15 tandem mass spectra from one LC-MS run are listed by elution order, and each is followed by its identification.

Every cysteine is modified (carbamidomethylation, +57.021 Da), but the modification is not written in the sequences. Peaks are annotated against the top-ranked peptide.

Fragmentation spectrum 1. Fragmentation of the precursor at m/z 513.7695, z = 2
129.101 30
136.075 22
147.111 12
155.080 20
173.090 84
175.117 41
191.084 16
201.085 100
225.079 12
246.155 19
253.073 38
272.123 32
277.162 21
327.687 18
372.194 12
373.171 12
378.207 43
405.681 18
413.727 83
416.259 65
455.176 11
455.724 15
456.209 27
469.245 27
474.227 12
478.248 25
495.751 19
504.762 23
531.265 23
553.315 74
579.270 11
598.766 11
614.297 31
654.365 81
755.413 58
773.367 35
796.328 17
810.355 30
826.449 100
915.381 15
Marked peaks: [(175.117, "y_1"), (246.155, "y_2"), (416.259, "y_4"), (553.315, "y_5"), (277.162, "y_5++"), (654.365, "y_6"), (327.687, "y_6++"), (755.413, "y_7"), (378.207, "y_7++"), (826.449, "y_8"), (413.727, "y_8++"), (478.248, "y_9++"), (201.085, "b_2"), (272.123, "b_3"), (373.171, "b_4"), (469.245, "y_9-H2O++"), (456.209, "b_5-H2O"), (173.090, "a_2"), (504.762, "p-H2O++")]
First choice: AEATTHGIAR
Estimated confidence: 0.99

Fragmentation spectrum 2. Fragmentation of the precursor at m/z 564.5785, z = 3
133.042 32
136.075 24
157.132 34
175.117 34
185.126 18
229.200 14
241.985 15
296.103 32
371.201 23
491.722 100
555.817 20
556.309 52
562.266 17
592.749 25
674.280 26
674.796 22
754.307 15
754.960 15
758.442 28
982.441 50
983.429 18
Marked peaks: [(175.117, "y_1"), (562.266, "y_4"), (982.441, "y_8"), (491.722, "y_8++"), (592.749, "y_10++"), (674.280, "y_11++"), (185.126, "b_2"), (157.132, "a_2"), (133.042, "Imm-C(cam)"), (136.075, "Imm-Y")]
First choice: LACYSDPADHYSHR
Estimated confidence: 0.90

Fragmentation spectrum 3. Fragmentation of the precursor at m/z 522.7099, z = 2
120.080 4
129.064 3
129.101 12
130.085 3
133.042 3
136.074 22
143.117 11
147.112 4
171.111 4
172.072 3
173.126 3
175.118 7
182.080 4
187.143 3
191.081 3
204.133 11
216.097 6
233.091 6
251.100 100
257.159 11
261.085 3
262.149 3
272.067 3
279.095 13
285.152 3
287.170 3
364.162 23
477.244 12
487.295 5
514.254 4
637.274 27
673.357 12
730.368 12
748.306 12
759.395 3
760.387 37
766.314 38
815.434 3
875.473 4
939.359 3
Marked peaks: [(147.112, "y_1"), (204.133, "y_2"), (364.162, "y_3"), (477.244, "y_4"), (637.274, "y_5"), (766.314, "y_6"), (279.095, "b_2"), (129.101, "y_1-H2O"), (130.085, "y_1-NH3"), (748.306, "y_6-H2O"), (261.085, "b_2-H2O"), (251.100, "a_2"), (133.042, "Imm-C(cam)"), (136.074, "Imm-Y")]
First choice: DYECLCGK
Estimated confidence: 0.99

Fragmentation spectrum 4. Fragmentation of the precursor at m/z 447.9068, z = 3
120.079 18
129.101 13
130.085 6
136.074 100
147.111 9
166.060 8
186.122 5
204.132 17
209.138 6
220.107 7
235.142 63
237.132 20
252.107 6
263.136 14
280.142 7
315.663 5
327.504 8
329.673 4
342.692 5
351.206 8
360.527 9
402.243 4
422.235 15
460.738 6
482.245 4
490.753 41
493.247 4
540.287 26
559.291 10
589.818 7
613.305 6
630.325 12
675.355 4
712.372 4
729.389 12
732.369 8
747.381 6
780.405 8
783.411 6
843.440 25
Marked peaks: [(147.111, "y_1"), (204.132, "y_2"), (351.206, "y_3"), (422.235, "y_4"), (559.291, "y_5"), (630.325, "y_6"), (315.663, "y_6++"), (729.389, "y_7"), (843.440, "y_8"), (490.753, "y_9++"), (327.504, "y_9+++"), (540.287, "y_10++"), (360.527, "y_10+++"), (589.818, "y_11++"), (263.136, "b_2"), (613.305, "b_5"), (712.372, "b_6"), (783.411, "b_7"), (460.738, "b_8++"), (129.101, "y_1-H2O"), (130.085, "y_1-NH3"), (186.122, "y_2-H2O"), (482.245, "y_9-NH3++"), (235.142, "a_2"), (209.138, "internal VH-CO"), (237.132, "internal VH"), (252.107, "internal HN"), (120.079, "Imm-F"), (136.074, "Imm-Y")]
First choice: YVVHNVAHAFGK
Estimated confidence: 0.99

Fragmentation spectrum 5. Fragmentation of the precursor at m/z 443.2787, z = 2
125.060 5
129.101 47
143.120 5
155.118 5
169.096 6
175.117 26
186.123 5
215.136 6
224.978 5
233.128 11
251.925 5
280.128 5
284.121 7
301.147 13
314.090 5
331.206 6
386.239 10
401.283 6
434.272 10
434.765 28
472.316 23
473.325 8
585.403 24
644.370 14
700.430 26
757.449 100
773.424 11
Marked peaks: [(175.117, "y_1"), (401.283, "y_3"), (472.316, "y_4"), (585.403, "y_5"), (700.430, "y_6"), (757.449, "y_7"), (186.123, "b_2"), (301.147, "b_3"), (169.096, "b_2-NH3"), (284.121, "b_3-NH3"), (434.272, "p-H2O++"), (434.765, "p-NH3++")]
First choice: KGDIAILR
Estimated confidence: 0.99

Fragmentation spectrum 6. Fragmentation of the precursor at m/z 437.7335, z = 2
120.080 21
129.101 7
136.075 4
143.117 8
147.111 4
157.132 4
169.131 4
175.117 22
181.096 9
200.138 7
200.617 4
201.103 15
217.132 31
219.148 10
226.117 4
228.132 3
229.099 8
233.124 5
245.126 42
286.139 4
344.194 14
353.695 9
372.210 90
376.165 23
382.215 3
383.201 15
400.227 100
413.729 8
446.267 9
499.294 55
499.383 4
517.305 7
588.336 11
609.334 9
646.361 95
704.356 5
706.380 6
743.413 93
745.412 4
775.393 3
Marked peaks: [(175.117, "y_1"), (400.227, "y_3"), (499.294, "y_4"), (646.361, "y_5"), (743.413, "y_6"), (372.210, "y_6++"), (229.099, "b_2"), (376.165, "b_3"), (382.215, "y_3-H2O"), (383.201, "y_3-NH3"), (201.103, "a_2"), (217.132, "internal PF-CO"), (226.117, "internal PQ"), (245.126, "internal PF"), (344.194, "internal PFV"), (120.080, "Imm-F")]
First choice: MPFVPQR
Estimated confidence: 0.99

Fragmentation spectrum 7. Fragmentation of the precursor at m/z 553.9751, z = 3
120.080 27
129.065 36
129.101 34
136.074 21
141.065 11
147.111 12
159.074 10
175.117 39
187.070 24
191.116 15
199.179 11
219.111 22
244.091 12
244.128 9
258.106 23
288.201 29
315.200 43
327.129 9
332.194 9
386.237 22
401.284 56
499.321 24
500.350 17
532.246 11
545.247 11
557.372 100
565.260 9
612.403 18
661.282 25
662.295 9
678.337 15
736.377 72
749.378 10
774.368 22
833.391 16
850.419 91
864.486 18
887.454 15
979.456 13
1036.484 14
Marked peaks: [(147.111, "y_1"), (315.200, "y_3"), (386.237, "y_4"), (499.321, "y_5"), (612.403, "y_6"), (565.260, "b_5"), (678.337, "b_6"), (749.378, "b_7"), (129.101, "y_1-H2O"), (136.074, "Imm-Y")]
First choice: KYSDALANGQILAPAK
Estimated confidence: 0.99
Likely co-fragmented peptide: FALIENQDR [z=2] - y_1 175.117, b_2 219.111, b_3 332.194, y_4 532.246, y_5 661.282, y_6 774.368, y_7 887.454

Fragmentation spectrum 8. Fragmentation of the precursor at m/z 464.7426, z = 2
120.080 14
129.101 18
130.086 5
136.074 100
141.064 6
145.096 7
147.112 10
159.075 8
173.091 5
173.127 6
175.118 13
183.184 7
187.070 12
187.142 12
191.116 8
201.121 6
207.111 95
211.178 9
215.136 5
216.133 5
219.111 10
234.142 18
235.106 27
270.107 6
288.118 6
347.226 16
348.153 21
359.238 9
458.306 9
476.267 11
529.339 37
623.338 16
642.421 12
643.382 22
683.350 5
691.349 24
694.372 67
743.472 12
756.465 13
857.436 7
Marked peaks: [(147.112, "y_1"), (234.142, "y_2"), (347.226, "y_3"), (476.267, "y_4"), (623.338, "y_5"), (694.372, "y_6"), (857.436, "y_7"), (235.106, "b_2"), (129.101, "y_1-H2O"), (130.086, "y_1-NH3"), (216.133, "y_2-H2O"), (207.111, "a_2"), (173.127, "internal IS-CO"), (191.116, "internal AF-CO"), (201.121, "internal IS"), (219.111, "internal AF"), (348.153, "internal AFE"), (120.080, "Imm-F"), (136.074, "Imm-Y")]
First choice: AYAFEISK
Estimated confidence: 0.99

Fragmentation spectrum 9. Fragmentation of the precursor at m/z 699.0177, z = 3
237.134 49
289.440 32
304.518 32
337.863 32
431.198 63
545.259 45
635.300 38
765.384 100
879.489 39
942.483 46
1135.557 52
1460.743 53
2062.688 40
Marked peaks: [(765.384, "y_6"), (1135.557, "y_9"), (1460.743, "y_12"), (237.134, "b_2"), (635.300, "b_5"), (431.198, "b_7++"), (545.259, "b_9++")]
First choice: HVFNHPEVEQLELQGYR
Estimated confidence: 0.90

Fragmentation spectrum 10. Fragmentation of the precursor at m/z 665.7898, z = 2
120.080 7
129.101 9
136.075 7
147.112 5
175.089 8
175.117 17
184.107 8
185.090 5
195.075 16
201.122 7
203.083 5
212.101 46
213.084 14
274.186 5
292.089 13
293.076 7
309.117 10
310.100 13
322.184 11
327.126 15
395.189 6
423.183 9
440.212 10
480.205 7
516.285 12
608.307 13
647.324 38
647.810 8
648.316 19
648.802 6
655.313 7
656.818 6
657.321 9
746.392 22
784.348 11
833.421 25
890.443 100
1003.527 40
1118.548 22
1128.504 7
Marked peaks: [(175.117, "y_1"), (322.184, "y_2"), (655.313, "y_5"), (784.348, "y_6"), (203.083, "b_2"), (175.089, "a_2"), (120.080, "Imm-F")]
First choice: MADTQEFADFR
Estimated confidence: 0.90
Likely co-fragmented peptide: NPDLGSVMNQVR [z=2] - b_2 212.101, y_2 274.186, b_3 327.126, b_4 440.212, y_4 516.285, y_5 647.324, y_6 746.392, y_7 833.421, y_8 890.443, y_9 1003.527, y_10 1118.548

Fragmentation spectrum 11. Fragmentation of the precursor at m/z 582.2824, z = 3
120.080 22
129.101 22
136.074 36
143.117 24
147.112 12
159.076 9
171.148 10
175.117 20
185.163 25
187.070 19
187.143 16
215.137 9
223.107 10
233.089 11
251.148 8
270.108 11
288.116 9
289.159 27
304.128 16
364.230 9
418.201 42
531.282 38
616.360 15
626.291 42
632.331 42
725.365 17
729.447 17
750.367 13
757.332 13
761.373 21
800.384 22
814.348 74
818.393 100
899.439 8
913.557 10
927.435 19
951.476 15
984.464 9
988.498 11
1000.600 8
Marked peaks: [(175.117, "y_1"), (289.159, "y_3"), (418.201, "y_4"), (531.282, "y_5"), (632.331, "y_6"), (761.373, "y_7"), (818.393, "y_8"), (988.498, "y_10"), (251.148, "b_2"), (364.230, "b_3"), (626.291, "b_5"), (757.332, "b_6"), (814.348, "b_7"), (927.435, "b_8"), (984.464, "b_9"), (800.384, "y_8-H2O"), (899.439, "a_8"), (159.076, "internal GE-CO"), (187.070, "internal GE"), (187.143, "internal TL-CO"), (215.137, "internal TL"), (270.108, "internal GET-H2O"), (288.116, "internal GET")]
First choice: HLIM[+15.9949]DMGIGETLEGGR
Estimated confidence: 0.98

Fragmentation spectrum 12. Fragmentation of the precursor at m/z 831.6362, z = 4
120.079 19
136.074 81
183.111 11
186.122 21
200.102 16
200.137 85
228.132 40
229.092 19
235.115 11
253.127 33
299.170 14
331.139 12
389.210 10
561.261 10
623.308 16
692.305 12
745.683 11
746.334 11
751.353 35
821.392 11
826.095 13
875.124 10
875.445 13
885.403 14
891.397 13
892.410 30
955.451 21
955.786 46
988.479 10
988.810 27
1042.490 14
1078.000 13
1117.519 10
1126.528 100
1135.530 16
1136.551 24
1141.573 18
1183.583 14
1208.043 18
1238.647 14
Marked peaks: [(389.210, "y_3"), (623.308, "y_5"), (892.410, "y_8"), (1135.530, "y_22++"), (228.132, "b_2"), (299.170, "b_3"), (561.261, "b_5"), (692.305, "b_6"), (891.397, "b_8"), (885.403, "y_17-H2O++"), (1042.490, "y_20-H2O++"), (1078.000, "y_21-H2O++"), (1126.528, "y_22-H2O++"), (1208.043, "b_23-NH3++"), (200.137, "a_2"), (200.102, "internal AQ"), (331.139, "internal MAQ"), (120.079, "Imm-F"), (136.074, "Imm-Y")]
First choice: NLADFMAQYPATNVEVAGHTDSVGPDAYNQK
Estimated confidence: 0.90

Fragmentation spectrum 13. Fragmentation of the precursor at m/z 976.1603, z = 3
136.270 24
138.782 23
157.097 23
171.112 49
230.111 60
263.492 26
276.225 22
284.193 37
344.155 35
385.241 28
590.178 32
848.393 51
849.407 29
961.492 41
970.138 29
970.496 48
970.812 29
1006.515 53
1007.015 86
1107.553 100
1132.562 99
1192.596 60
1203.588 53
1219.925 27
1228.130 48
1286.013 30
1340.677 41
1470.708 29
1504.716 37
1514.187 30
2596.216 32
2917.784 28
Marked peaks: [(1132.562, "y_11"), (1203.588, "y_12"), (1340.677, "y_13"), (1006.515, "y_19++"), (1107.553, "y_21++"), (1192.596, "y_23++"), (1228.130, "y_24++"), (344.155, "b_3"), (970.138, "p-H2O+++"), (970.496, "p-NH3+++"), (171.112, "internal GI"), (230.111, "internal ATG"), (284.193, "internal VAI"), (1007.015, "y_19++ M+1")]
First choice: QSQQAGIAMPQVAIYHAPDINAFATGAR
Estimated confidence: 0.90

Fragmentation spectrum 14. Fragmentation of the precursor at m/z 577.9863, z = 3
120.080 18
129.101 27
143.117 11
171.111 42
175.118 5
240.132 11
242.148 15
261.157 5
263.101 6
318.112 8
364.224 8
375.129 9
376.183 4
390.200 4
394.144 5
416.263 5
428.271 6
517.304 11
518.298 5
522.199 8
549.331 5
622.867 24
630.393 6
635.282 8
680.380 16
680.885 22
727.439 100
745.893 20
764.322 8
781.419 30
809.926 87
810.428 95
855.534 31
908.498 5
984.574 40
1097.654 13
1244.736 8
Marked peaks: [(175.118, "y_1"), (416.263, "y_3"), (517.304, "y_4"), (630.393, "y_5"), (727.439, "y_6"), (364.224, "y_6++"), (855.534, "y_7"), (428.271, "y_7++"), (984.574, "y_8"), (1097.654, "y_9"), (549.331, "y_9++"), (1244.736, "y_10"), (622.867, "y_10++"), (680.380, "y_11++"), (745.893, "y_12++"), (781.419, "y_13++"), (809.926, "y_14++"), (171.111, "b_2"), (242.148, "b_3"), (635.282, "b_6"), (143.117, "a_2"), (261.157, "internal FL"), (263.101, "internal DF"), (318.112, "internal AMD"), (375.129, "internal GAMD"), (376.183, "internal DFL"), (390.200, "internal FLE"), (120.080, "Imm-F"), (680.885, "y_11++ M+1"), (810.428, "y_14++ M+1")]
First choice: IGAMDFLEKPITLQR
Estimated confidence: 0.99

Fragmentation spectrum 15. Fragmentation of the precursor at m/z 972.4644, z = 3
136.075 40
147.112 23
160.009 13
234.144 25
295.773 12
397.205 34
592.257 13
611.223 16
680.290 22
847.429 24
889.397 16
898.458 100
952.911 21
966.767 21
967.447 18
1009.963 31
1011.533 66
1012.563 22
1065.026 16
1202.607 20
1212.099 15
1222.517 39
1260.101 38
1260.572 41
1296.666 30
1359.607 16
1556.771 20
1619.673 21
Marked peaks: [(147.112, "y_1"), (234.144, "y_2"), (397.205, "y_3"), (889.397, "y_7"), (1222.517, "y_10"), (680.290, "y_11++"), (1619.673, "y_13"), (952.911, "y_16++"), (898.458, "b_8"), (1011.533, "b_9"), (1296.666, "b_12"), (1556.771, "b_14"), (847.429, "b_15++"), (1260.101, "b_22++"), (966.767, "p-NH3+++"), (136.075, "Imm-Y")]
First choice: RLAAEELDLPTSPYHFADTFEDYSK
Estimated confidence: 0.90

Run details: Enzyme used for proteolysis: trypsin. MS2 spectra: HCD, acquired on Orbitrap Exploris 480.